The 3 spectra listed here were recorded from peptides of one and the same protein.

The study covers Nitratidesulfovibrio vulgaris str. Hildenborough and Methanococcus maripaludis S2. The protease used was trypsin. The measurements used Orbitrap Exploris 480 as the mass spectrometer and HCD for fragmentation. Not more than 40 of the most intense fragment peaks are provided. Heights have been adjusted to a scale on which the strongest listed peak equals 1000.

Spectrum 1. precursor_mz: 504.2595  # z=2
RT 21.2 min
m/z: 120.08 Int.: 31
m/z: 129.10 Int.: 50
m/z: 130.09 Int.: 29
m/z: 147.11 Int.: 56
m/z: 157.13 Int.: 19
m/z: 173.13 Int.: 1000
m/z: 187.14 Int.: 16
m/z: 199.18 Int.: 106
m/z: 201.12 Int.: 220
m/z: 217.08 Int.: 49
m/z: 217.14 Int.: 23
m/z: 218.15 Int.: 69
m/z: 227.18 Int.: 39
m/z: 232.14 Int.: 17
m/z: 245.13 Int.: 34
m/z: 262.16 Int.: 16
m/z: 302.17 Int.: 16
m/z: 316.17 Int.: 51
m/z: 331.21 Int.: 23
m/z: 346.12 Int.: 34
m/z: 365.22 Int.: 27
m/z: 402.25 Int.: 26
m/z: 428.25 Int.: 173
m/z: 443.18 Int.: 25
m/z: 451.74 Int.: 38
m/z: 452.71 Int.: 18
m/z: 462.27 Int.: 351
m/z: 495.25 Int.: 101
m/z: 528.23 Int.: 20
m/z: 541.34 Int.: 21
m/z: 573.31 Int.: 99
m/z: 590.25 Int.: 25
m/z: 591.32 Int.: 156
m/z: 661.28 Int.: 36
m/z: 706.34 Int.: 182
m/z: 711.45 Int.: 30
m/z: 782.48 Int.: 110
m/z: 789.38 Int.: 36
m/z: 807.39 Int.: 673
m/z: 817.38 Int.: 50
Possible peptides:
1) SLTDEPFAK 99%
Peak annotations: y1 +K = 147.11; y2 +A = 218.15; y3 +F = 365.22; y4 +P = 462.27; y5 +E = 591.32; y6 +D = 706.34; y7 +T = 807.39; b2 +SL = 201.12; b3 +T = 302.17; y1-H2O = 129.10; y1-NH3 = 130.09; y5-H2O = 573.31; y7-H2O = 789.38; y8-H2O^2+ = 451.74; b5-H2O = 528.23; a2 = 173.13; p-H2O^2+ = 495.25; int. TD = 217.08; int. PF-CO = 217.14; int. PF = 245.13; int. PFA = 316.17; int. TDE = 346.12; int. TDEP = 443.18; immonium F = 120.08

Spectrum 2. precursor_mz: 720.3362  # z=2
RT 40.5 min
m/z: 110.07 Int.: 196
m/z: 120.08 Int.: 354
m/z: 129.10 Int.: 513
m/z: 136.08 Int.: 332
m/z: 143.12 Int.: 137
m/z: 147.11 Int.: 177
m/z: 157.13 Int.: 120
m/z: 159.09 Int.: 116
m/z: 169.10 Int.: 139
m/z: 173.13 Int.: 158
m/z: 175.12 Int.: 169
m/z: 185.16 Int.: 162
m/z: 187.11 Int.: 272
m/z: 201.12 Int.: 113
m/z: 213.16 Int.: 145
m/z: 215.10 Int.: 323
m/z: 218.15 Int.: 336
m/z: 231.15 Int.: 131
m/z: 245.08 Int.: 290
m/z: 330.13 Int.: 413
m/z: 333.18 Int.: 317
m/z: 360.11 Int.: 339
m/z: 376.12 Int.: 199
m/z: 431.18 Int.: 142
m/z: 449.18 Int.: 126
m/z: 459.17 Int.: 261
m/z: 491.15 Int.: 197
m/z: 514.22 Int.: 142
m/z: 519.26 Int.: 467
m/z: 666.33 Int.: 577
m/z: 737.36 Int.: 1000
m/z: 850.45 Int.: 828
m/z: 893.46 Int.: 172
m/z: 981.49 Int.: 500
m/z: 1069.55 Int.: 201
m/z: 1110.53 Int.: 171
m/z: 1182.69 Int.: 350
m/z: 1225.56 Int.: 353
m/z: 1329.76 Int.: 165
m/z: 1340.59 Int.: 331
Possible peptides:
1) VDDEMLAFWDAK 99%
Peak annotations: y1 +K = 147.11; y2 +A = 218.15; y3 +D = 333.18; y4 +W = 519.26; y5 +F = 666.33; y6 +A = 737.36; y7 +L = 850.45; y8 +M = 981.49; y9 +E = 1110.53; y10 +D = 1225.56; y11 +D = 1340.59; b2 +VD = 215.10; b3 +D = 330.13; b4 +E = 459.17; y1-H2O = 129.10; y2-NH3 = 201.12; a2 = 187.11; a4 = 431.18; int. DE = 245.08; int. DDE = 360.11; int. DEM = 376.12; int. FWD = 449.18; int. DDEM = 491.15; immonium F = 120.08; immonium W = 159.09

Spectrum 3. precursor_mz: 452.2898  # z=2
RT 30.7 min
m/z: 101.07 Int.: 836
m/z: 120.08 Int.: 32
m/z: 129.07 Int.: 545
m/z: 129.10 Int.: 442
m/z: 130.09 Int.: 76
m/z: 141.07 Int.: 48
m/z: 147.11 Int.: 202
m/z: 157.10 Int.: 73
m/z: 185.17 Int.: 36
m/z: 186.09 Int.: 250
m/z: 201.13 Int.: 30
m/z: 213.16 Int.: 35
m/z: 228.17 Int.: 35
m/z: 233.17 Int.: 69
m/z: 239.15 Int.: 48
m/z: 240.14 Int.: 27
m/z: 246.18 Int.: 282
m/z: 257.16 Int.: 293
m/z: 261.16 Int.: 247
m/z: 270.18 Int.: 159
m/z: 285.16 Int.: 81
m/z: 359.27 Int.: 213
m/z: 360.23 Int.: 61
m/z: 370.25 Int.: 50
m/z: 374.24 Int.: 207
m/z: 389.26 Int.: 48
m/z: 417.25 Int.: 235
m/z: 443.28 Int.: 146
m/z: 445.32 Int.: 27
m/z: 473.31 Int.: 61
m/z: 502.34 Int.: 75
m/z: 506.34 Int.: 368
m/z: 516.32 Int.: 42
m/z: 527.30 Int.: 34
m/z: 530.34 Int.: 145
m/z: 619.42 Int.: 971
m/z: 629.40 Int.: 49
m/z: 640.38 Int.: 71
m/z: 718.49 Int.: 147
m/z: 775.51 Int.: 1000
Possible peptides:
1) GAGVLFIVK 99%
Peak annotations: y1 +K = 147.11; y2 +V = 246.18; y3 +I = 359.27; y4 +F = 506.34; y5 +L = 619.42; y6 +V = 718.49; y7 +G = 775.51; b2 +GA = 129.07; b3 +G = 186.09; b4 +V = 285.16; y1-H2O = 129.10; y1-NH3 = 130.09; y2-H2O = 228.17; b6-H2O = 527.30; b7-H2O = 640.38; a2 = 101.07; a4 = 257.16; p-H2O^2+ = 443.28; int. GV = 157.10; int. VL-CO = 185.17; int. VL = 213.16; int. LF-CO = 233.17; int. LF = 261.16; int. GVL = 270.18; int. LFI = 374.24; int. GVLF = 417.25; int. VLFI = 473.31; immonium F = 120.08

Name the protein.
phosphoenolpyruvate--glycerone phosphotransferase (DVU_0979, Q72DF0, Nitratidesulfovibrio vulgaris).

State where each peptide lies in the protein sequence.
GAGVLFIVK (95-103), SLTDEPFAK (265-273), VDDEMLAFWDAK (334-345).

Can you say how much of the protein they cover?
In residues: 30 of 354, or 8%.